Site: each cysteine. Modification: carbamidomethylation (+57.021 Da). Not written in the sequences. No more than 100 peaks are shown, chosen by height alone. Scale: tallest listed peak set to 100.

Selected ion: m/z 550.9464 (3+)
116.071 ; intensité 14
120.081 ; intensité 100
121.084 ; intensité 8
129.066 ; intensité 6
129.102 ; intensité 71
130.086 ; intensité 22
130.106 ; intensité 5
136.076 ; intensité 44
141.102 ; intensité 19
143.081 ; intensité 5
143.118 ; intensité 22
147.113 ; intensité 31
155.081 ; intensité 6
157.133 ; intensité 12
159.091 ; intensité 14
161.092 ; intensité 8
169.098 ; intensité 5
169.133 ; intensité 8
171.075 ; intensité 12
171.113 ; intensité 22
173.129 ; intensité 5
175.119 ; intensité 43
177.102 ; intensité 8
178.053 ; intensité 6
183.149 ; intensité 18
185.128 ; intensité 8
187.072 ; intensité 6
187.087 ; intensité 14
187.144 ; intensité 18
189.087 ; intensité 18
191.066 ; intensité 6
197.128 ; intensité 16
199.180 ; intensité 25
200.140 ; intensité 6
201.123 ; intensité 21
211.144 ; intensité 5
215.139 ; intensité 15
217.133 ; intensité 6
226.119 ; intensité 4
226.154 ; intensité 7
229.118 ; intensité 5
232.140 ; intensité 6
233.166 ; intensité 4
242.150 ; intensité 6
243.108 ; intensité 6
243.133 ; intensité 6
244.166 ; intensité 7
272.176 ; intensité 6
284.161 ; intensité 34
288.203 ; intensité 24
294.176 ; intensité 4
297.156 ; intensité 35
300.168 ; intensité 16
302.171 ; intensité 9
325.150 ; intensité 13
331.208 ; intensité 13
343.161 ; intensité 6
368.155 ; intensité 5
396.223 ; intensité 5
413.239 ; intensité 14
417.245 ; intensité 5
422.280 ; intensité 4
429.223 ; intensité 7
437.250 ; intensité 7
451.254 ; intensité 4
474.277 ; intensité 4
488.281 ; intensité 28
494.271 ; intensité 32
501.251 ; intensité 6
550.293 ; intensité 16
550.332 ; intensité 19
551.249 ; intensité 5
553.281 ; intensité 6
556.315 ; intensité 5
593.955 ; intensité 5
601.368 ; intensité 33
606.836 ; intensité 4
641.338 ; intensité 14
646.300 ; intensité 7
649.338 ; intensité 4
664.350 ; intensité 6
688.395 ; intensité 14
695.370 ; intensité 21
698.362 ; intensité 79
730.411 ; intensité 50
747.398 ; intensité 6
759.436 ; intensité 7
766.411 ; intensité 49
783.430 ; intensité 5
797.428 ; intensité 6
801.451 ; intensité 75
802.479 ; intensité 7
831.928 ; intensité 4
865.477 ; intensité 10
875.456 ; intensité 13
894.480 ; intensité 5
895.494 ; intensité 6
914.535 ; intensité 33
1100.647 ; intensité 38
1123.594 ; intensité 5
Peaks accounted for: 175.119 (y1); 232.140 (y2); 331.208 (y3); 494.271 (y4); 641.338 (y5); 698.362 (y6); 797.428 (y7); 894.480 (y8); 187.072 (b2); 343.161 (b4); 553.281 (y11-NH3 2+); 695.370 (y14-H2O 2+); 325.150 (b4-H2O); 120.081 (immonium F); 136.076 (immonium Y); 121.084 (immonium F M+1)
Plausible peptides:
  EGGVVSGNGPVGFYVGR, 99%
PTMs: none
Matched intensity: 26%
Cleavages seen: 10 of 16
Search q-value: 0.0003
From protein: Tudor domain-containing protein (NEMVEDRAFT_v1g248415, A7T0X8)
Position in protein: 33-49
Stretches of unproven order: E1-G2, G3-V4, V5-G9

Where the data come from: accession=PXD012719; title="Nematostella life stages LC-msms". Sample organism: Nematostella vectensis. The proteins had been digested by trypsin. Instrument | Q Exactive. Peaks come from MaxQuant's processed lists, in which most multiply charged fragments are given as 1+.